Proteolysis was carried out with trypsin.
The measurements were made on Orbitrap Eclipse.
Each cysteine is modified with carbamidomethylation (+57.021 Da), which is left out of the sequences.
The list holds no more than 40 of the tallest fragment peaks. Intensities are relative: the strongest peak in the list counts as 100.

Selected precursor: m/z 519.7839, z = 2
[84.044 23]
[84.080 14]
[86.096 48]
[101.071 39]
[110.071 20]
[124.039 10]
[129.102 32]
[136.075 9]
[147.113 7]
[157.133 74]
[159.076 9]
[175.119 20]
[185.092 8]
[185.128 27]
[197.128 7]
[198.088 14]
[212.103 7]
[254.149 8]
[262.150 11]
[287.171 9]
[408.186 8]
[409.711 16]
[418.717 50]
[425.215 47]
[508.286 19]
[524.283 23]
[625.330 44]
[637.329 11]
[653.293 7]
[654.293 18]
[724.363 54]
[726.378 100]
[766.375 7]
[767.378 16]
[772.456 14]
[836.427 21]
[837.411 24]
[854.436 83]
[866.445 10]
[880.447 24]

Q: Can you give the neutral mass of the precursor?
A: Neutral mass = 2 × (m/z − 1.00728) = 1037.553 Da.

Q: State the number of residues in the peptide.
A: The peptide has 9 residues.

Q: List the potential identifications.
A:
  ALQTTVYSR, 99%

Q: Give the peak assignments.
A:
ion	m/z
Imm-Q-NH3	84.044
Imm-L/I	86.096
Imm-Q	101.071
Imm-Y	136.075
a2	157.133
y1	175.119
b2	185.128
y2	262.150
y3-NH3	408.186
y7-H2O 2+	418.717
y3	425.215
y4	524.283
y5	625.330
y6	726.378
y7-H2O	836.427
y7-NH3	837.411
y7	854.436

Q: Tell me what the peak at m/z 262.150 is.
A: The ion y2 accounts for m/z 262.150: the last 2 residues (SR), charge 1+.

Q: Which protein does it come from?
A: Uncharacterized protein (TGME49_258970, S8F418), residues 2674 to 2682.

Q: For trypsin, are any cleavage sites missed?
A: None.